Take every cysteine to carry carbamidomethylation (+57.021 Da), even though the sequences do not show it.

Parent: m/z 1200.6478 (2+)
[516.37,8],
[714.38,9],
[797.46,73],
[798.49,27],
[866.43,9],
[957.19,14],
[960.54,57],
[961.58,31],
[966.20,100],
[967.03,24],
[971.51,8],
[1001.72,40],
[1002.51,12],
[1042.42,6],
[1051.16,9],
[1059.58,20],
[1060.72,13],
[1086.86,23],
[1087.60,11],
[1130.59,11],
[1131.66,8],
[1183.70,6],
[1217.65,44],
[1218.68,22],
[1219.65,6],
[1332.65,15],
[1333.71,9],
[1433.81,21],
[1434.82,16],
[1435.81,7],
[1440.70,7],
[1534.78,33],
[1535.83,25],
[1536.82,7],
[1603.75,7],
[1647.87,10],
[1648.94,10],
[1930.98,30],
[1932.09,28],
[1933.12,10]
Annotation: 516.37 y4, 797.46 y7 +PAI, 960.54 y8 +Y, 1059.58 y9 +V, 1130.59 y10 +A, 1217.65 y11 +S, 1332.65 y12 +D, 1433.81 y13 +T, 1534.78 y14 +T, 1647.87 y15 +L, 1930.98 y17 +PW, 966.20 y17++, 1001.72 y18++ +A, 1051.16 y19++ +V, 1086.86 y20++ +A, 866.43 b8, 1183.70 b11 +TTD, 1440.70 b14 +SAV, 1603.75 b15 +Y, 957.19 y17-H2O++, 798.49 y7 isotope, 961.58 y8 isotope, 1060.72 y9 isotope, 1131.66 y10 isotope, 1218.68 y11 isotope, 1333.71 y12 isotope, 1434.82 y13 isotope, 1535.83 y14 isotope, 1648.94 y15 isotope, 1932.09 y17 isotope
Top candidate: VEAVAPWLTTDSAVYPAIVNKR, near certain
Formula: C110H174N28O32
Calculated monoisotopic mass: 2399.2849 Da
From protein: UPF0182 protein Rv3193c (Rv3193c, P9WFL3)
Position in protein: 577-598
Species: Mycobacterium tuberculosis

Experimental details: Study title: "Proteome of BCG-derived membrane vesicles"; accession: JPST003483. Sample species: Mycobacterium tuberculosis variant bovis BCG. Vesicle proteins (10 µg) separated by 12% SDS-PAGE, Coomassie stained, 4 gel pieces per lane excised, reduced, alkylated, trypsin in-gel digested; nanoLC-MS/MS on Orbitrap Velos Pro with Advance UHPLC. Recorded for this sample: strain: BCG; material: membrane vesicles; extract: SDS-PAGE in-gel tryptic digest. Proteins were digested with trypsin. Tandem mass spectra were obtained on LTQ Orbitrap Velos Pro. The fragment scans are low resolution (about ±0.5 m/z).